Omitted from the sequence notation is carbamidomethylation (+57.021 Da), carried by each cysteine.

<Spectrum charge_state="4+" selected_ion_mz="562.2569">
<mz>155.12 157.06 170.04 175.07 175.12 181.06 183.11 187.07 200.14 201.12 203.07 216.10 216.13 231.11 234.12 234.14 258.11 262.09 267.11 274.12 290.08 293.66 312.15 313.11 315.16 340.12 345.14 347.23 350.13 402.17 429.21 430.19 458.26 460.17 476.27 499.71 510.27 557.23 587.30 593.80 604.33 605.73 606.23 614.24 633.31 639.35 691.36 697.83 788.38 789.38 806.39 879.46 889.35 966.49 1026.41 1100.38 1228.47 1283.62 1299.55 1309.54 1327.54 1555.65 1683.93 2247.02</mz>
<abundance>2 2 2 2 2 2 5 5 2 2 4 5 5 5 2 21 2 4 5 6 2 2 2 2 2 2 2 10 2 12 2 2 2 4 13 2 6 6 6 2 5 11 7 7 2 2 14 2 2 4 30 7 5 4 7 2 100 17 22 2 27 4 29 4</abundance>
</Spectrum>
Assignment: KAN[Deamidated]DESNEHSDVIDSQELSK
Posterior probability: 75%
Other candidates: KANDESN[Deamidated]EHSDVIDSQELSK (prob. 20%)
Localization is not certain.
Source protein: Osteopontin (SPP1, P10451)
Fragment matches for the leading candidate: 234.14 -> y2 +SK | 347.23 -> y3 +L | 476.27 -> y4 +E | 604.33 -> y5 +Q | 691.36 -> y6 +S | 806.39 -> y7 +D | 200.14 -> b2 +KA | 315.16 -> b3 +N[Deamidated] | 430.19 -> b4 +D | 889.35 -> b8 | 1026.41 -> b9 +H | 557.23 -> b10^2+ +S | 1228.47 -> b11 +D | 1327.54 -> b12 +V | 1555.65 -> b14 +ID | 216.13 -> y2-H2O | 458.26 -> y4-H2O | 587.30 -> y5-NH3 | 293.66 -> y5-H2O^2+ | 788.38 -> y7-H2O | 183.11 -> b2-NH3 | 605.73 -> b11-H2O^2+ | 606.23 -> b11-NH3^2+ | 1299.55 -> a12 | 175.07 -> internal SD-CO | 187.07 -> internal AN[Deamidated] | 201.12 -> internal LS | 203.07 -> internal SD | 216.10 -> internal SQ | 258.11 -> internal QE | 267.11 -> internal EH | 340.12 -> internal HSD | 345.14 -> internal SQE | 460.17 -> internal ESNE

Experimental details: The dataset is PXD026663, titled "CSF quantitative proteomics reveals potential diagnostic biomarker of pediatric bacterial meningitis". Source species: Homo sapiens. Sample conditions: material: cerebrospinal fluid. Digested with trypsin. Spectra were acquired on Q Exactive. These are deconvoluted peaks, so an ion of higher charge, the precursor included, can appear at its 1+ m/z.